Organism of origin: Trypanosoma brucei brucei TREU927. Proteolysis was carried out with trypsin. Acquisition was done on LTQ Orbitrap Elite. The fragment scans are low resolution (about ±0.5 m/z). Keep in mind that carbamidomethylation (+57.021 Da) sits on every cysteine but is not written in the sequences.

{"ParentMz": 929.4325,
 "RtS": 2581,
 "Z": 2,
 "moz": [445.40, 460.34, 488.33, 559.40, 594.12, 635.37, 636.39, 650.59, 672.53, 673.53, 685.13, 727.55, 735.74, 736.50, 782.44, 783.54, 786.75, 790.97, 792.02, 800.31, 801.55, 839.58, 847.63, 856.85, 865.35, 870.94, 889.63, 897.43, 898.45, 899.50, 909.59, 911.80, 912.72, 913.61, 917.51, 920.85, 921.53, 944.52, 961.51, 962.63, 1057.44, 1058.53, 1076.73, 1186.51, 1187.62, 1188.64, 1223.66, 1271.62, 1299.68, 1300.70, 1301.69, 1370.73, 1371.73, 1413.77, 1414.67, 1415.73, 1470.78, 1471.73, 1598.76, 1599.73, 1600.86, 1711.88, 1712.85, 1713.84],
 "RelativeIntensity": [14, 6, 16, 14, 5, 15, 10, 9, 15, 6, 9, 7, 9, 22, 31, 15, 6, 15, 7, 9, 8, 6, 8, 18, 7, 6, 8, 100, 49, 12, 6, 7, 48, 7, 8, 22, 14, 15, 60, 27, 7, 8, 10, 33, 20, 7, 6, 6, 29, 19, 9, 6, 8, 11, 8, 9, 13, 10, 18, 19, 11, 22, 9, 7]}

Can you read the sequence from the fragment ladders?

Converting the precursor at m/z 929.4325 (2+) to neutral mass gives 1856.850 Da.

y ions read from the C-terminal end; the starting point is water plus a proton (19.018):
y? 445.40: +426.38 = residues left unassigned
y? 559.40: +114.00 = N
y? 672.53: +113.13 = L/I
y? 801.55: +129.02 = E
y? 961.51: +159.96 = C(+57.02)
y? 1076.73: +115.22 = D
y? 1223.66: +146.93 = F
y? 1370.73: +147.07 = F
Going from the last y ion to the whole peptide (MH+): 487.13 = residues left unassigned

The b series goes from the N-terminus, and its starting value is a proton (1.007):
b? 488.33: +487.32 = residues left unassigned
b? 635.37: +147.04 = F
b? 782.44: +147.07 = F
b? 897.43: +114.99 = D
b? 1057.44: +160.01 = C(+57.02)
b? 1186.51: +129.07 = E
b? 1299.68: +113.17 = L/I
b? 1413.77: +114.09 = N
b? 1470.78: +57.01 = G
b? 1598.76: +127.98 = K/Q
b? 1711.88: +113.12 = L/I
(MH+ - H2O) less the final b ion: 127.97 = K/Q

The steps fix [487.32 Da]FFDCELNG(K/Q)L(K/Q), where a mass stands for residues that they leave open. Any L could be I.

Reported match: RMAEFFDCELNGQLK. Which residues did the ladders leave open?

487.32 Da is RMAE, whose residues add up to 487.221.
Whole peptide: calculated 1856.855 Da, measured 1856.850.

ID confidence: 99%
Explained peaks: 445.40 [y4], 460.34 [a4], 488.33 [b4], 559.40 [y5], 635.37 [b5], 650.59 [b10 2+], 672.53 [y6], 673.53 [y6 M+1], 782.44 [b6], 801.55 [y7], 897.43 [b7], 898.45 [b7 M+1], 920.85 [prec-H2O 2+], 944.52 [y8-NH3], 961.51 [y8], 962.63 [y8 M+1], 1057.44 [b8], 1058.53 [y9-H2O], 1076.73 [y9], 1186.51 [b9], 1187.62 [b9 M+1], 1223.66 [y10], 1271.62 [a10], 1299.68 [b10], 1300.70 [b10 M+1], 1370.73 [y11], 1413.77 [b11], 1414.67 [b11 M+1], 1470.78 [b12], 1471.73 [b12 M+1], 1598.76 [b13], 1599.73 [b13 M+1], 1711.88 [b14], 1712.85 [b14 M+1]